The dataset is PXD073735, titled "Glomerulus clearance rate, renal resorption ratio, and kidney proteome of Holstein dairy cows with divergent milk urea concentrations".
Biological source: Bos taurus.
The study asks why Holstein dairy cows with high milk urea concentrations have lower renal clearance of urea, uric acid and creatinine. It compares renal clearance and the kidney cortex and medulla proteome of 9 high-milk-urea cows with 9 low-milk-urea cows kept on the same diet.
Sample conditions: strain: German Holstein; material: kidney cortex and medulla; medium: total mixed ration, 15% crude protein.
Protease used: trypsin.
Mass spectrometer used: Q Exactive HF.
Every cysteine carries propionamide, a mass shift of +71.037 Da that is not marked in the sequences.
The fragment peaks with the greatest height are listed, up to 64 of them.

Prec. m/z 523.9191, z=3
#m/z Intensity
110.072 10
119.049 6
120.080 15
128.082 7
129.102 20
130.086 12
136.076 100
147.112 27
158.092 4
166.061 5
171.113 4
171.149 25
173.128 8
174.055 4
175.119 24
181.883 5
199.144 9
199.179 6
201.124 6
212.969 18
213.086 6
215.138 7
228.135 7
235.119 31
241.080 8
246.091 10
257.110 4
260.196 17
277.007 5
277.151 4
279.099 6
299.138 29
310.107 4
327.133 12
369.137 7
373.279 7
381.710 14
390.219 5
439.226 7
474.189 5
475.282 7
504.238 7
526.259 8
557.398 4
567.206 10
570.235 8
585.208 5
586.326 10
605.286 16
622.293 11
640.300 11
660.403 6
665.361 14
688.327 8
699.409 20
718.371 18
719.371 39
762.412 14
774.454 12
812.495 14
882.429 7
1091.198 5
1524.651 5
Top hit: VVYDEDSPYQNIK - 90%
Modifications: none | Chemical formula: C70H104N16O25 | Backbone bonds with an ion: 5 of 12 | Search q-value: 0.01 | Protein: Spermine synthase (SMS, Q3SZA5) | Residues: 138-150 | Residues whose order the peaks leave open: Y3-S7, Y9-N11
Annotated peaks:
- 147.112: y1
- 260.196: y2
- 665.361: y5
- 762.412: y6
- 381.710: y6^2+
- 199.144: b2
- 129.102: y1-H2O
- 130.086: y1-NH3
- 171.149: a2
- 136.076: immonium Y